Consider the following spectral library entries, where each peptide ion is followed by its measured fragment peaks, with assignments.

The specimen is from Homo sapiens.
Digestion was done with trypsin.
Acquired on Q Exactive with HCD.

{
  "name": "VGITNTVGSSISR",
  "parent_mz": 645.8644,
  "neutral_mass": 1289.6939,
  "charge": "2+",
  "mzs": [101.072, 102.056, 104.054, 110.073, 120.082, 129.104, 136.077, 143.119, 147.115, 157.099, 159.094, 170.062, 175.121, 185.093, 197.130, 213.089, 215.145, 216.099, 270.183, 272.165, 288.208, 298.120, 312.161, 434.245, 606.328, 618.370, 628.320, 705.399, 760.392, 804.442, 806.443, 817.461, 890.526, 920.491, 921.481, 975.495, 980.525, 981.508, 1021.545, 1086.534],
  "intensities": [187, 131, 130, 263, 153, 532, 217, 120, 253, 135, 486, 439, 345, 121, 124, 144, 174, 186, 129, 127, 166, 155, 171, 148, 999, 243, 234, 667, 162, 196, 477, 257, 150, 481, 226, 316, 435, 120, 666, 206],
  "assignment": ["", "", "", "", "", "a(2)", "", "", "", "b(2)", "", "", "y(1)", "", "", "", "", "int TN", "b(3)", "int GIT", "", "", "", "", "y(6)", "", "", "y(7)", "", "", "y(8)", "", "", "y(9)", "", "", "", "", "y(10)", ""]
}
Estimated probability: 99%

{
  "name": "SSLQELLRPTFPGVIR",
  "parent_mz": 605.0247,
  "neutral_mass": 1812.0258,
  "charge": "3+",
  "mzs": [129.103, 130.087, 136.077, 147.078, 147.105, 175.121, 193.099, 199.183, 201.125, 213.090, 221.096, 242.153, 249.165, 270.146, 277.159, 334.179, 384.161, 521.817, 541.344, 578.353, 603.333, 634.907, 659.872, 660.386, 699.428, 754.936, 755.434, 763.461, 763.950, 819.996, 820.499, 880.491, 886.528, 912.456, 993.539, 1059.539, 1108.587, 1205.655, 1206.620, 1318.720],
  "intensities": [86, 47, 999, 48, 90, 59, 105, 85, 64, 78, 177, 59, 108, 58, 92, 160, 86, 67, 53, 58, 478, 104, 242, 86, 285, 86, 92, 332, 296, 116, 141, 86, 76, 54, 58, 63, 69, 381, 143, 49],
  "assignment": ["", "", "", "a(2)", "", "y(1)", "", "", "", "", "", "", "", "b(3)-H2O", "", "", "", "y(9)²⁺", "y(5)", "y(10)²⁺", "", "y(11)²⁺", "", "", "y(12)²⁺", "y(13)-NH3²⁺", "y(13)-NH3²⁺ iso1", "y(13)²⁺", "", "y(14)²⁺", "y(14)²⁺ iso1", "", "y(8)", "", "", "", "b(10)-NH3", "", "", ""]
}
Estimated probability: 99%